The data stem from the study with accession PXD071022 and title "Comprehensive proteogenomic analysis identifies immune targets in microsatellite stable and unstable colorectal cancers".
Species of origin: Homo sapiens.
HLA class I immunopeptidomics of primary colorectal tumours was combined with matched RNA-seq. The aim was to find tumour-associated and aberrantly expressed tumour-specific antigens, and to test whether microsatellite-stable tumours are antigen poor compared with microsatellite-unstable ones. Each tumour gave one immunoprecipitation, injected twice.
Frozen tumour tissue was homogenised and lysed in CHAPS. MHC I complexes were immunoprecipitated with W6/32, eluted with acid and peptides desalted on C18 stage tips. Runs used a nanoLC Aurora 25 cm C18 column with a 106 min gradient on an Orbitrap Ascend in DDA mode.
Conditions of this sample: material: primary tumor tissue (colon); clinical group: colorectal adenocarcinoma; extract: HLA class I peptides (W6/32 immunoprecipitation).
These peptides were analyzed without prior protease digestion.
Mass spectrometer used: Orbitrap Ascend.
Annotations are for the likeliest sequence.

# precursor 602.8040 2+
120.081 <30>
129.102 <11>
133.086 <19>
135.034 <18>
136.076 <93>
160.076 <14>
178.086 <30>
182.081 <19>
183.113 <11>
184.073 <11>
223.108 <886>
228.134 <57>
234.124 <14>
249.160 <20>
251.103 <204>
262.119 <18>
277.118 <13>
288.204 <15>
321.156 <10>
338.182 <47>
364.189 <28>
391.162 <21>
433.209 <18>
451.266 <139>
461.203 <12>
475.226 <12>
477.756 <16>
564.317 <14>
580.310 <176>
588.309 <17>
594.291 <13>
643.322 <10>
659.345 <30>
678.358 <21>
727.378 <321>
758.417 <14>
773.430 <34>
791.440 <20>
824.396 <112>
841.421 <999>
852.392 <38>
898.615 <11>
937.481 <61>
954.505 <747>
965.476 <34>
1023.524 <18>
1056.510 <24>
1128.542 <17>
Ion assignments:
* 182.081 = y1 +Y
* 338.182 = y2 +R
* 451.266 = y3 +L
* 580.310 = y4 +E
* 727.378 = y5 +F
* 841.421 = y6 +N
* 954.505 = y7 +I
* 477.756 = y7^2
* 251.103 = b2 +SY
* 364.189 = b3 +I
* 1023.524 = b8
* 321.156 = y2-17
* 824.396 = y6-17
* 937.481 = y7-17
* 461.203 = b4-17
* 223.108 = a2
* 594.291 = precursor-17^2
* 228.134 = int IN
* 234.124 = int NF-28
* 262.119 = int NF
* 277.118 = int FE
* 391.162 = int NFE
* 120.081 = imm(F)
* 136.076 = imm(Y)
Candidate: SYINFELRY (confidence 0.99)
Mods: none | Bonds covered: 7 of 8 | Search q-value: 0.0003 | Measured neutral mass: 1203.593 Da | Stretches of unproven order: S1-Y2